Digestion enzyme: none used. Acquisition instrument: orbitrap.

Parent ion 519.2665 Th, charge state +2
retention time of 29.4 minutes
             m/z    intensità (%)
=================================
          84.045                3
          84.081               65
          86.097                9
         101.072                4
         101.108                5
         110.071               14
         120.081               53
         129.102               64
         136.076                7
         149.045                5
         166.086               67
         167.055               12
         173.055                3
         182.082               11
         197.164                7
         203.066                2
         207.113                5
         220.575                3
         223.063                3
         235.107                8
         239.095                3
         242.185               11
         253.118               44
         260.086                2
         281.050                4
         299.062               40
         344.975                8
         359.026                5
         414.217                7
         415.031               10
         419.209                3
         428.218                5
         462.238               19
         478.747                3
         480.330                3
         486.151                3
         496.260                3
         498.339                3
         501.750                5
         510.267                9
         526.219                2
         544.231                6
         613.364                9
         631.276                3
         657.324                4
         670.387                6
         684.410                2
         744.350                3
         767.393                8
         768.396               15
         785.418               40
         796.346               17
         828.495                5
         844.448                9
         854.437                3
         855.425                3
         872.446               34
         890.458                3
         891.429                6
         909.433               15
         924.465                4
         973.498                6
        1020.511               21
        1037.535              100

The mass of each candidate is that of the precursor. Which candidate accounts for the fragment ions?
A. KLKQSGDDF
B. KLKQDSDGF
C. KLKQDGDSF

C. b and y ions matched: 6 for A, 7 for B and 10 for C.

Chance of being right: 99%
Marked peaks: imm Q-17 (84.045), imm K-17 (84.081), imm L/I (86.097), imm Q (101.072), a1 (101.108), imm F (120.081), y1 (166.086), internal-DG (173.055), internal-DS (203.066), y2-18 (235.107), b2 (242.185), y2 (253.118), internal-GDS (260.086), b8-17^2+ (428.218), b4-18 (480.330), b4 (498.339), b5 (613.364), b6 (670.387), b7 (785.418), y7 (796.346), a8 (844.448), b8-18 (854.437), b8-17 (855.425), b8 (872.446), y8 (909.433)